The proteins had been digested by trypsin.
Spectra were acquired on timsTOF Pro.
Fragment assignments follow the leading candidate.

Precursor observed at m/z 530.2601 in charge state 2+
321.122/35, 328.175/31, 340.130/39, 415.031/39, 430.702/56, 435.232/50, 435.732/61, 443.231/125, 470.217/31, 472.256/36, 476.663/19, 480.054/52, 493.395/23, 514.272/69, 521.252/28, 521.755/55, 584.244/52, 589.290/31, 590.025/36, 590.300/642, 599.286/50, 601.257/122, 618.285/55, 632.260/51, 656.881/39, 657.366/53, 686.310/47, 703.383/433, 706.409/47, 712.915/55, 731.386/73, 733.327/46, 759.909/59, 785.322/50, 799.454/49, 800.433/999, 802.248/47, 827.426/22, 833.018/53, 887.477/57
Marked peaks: 435.232 is y8-18^2; 443.231 is y4; 470.217 is b5; 521.252 is precursor-18^2; 590.300 is y5; 703.383 is y6; 800.433 is y7; 887.477 is y8
Interpretation: DGSPIFNPGR
Confidence: very strong, 99%
PTMs: none
Elemental formula: C46H70N14O15
Backbone bonds with an ion: 5 of 9
From protein: Putative keratin-associated protein (A0A8K1W198)
Protein positions: 244-253
Order taken from the database: D1-G2, N7-R10